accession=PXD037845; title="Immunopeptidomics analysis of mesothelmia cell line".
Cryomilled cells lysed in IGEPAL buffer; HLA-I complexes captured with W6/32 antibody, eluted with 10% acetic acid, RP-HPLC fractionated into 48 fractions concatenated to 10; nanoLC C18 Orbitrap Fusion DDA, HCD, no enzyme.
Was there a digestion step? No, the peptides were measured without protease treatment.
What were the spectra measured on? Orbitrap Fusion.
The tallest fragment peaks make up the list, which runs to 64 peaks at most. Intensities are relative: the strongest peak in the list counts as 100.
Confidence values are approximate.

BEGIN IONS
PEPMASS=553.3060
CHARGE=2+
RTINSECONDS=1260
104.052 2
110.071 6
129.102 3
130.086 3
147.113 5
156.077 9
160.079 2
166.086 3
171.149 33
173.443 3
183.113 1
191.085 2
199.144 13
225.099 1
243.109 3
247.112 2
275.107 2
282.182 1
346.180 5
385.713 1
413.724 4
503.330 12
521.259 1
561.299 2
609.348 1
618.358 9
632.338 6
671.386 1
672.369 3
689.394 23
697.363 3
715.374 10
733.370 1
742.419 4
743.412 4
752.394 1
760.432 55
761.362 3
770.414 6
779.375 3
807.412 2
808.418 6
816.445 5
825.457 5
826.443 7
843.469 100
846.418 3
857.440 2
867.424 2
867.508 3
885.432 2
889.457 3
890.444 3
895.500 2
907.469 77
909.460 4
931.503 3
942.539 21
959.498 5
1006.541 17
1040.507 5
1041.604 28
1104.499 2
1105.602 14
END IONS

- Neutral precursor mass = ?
  1104.597 Da, which is the difference m/z − 1.00728 multiplied by 2.

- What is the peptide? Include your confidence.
  VVM[Oxidation]AADRSLK (prob. 99%)

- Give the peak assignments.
  104.052 [immonium M], 129.102 [y1-H2O], 130.086 [y1-NH3], 147.113 [y1], 171.149 [a2], 199.144 [b2], 247.112 [internal VM[Oxidation]], 282.182 [b3-CH4SO], 346.180 [b3], 503.330 [y4], 618.358 [y5], 671.386 [y6-H2O], 672.369 [y6-NH3], 689.394 [y6], 742.419 [y7-H2O], 743.412 [y7-NH3], 760.432 [y7], 843.469 [y8-CH4SO], 846.418 [b8], 889.457 [y8-H2O], 890.444 [y8-NH3], 895.500 [b9-CH4SO], 907.469 [y8], 931.503 [a9], 942.539 [y9-CH4SO], 959.498 [b9], 1006.541 [y9], 1105.602 [parent]

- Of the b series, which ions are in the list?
  b2, b3, b8 and b9.

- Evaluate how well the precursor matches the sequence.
  The theoretical value, m/z 553.3053, yields a relative error of +1.2 ppm.